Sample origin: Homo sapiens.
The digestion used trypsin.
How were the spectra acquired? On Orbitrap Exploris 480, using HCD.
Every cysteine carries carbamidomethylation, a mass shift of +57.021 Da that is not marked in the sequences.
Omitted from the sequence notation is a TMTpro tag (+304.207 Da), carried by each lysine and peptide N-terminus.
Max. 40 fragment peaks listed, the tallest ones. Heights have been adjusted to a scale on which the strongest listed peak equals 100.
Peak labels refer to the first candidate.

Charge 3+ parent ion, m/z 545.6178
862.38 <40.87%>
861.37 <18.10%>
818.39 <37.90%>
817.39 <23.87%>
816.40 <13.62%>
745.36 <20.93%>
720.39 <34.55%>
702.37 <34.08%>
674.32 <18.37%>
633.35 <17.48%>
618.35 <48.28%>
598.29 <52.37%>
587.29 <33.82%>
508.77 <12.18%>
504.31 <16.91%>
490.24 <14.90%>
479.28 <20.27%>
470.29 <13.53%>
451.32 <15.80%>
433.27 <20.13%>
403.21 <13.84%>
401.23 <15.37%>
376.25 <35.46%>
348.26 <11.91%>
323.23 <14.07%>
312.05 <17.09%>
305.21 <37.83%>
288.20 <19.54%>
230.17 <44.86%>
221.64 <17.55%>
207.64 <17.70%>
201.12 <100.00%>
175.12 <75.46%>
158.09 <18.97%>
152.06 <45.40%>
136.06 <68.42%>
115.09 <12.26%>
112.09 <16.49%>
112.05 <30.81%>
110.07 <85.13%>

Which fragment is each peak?
112.09 immonium R-NH3 | 158.09 y1-NH3 | 175.12 y1 | 305.21 tag ion | 403.21 y5 | 479.28 b2 | 490.24 y6 | 587.29 y7 | 633.35 b4 | 674.32 y8 | 702.37 b5-H2O | 720.39 b5 | 745.36 y9 | 816.40 y10

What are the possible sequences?
SSPGSVAASPSGGGGR
Estimated confidence: very strong
Other contenders: none close

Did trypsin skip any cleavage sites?
No missed sites.

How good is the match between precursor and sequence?
The error is -1.8 ppm relative to the theoretical m/z of 545.6188.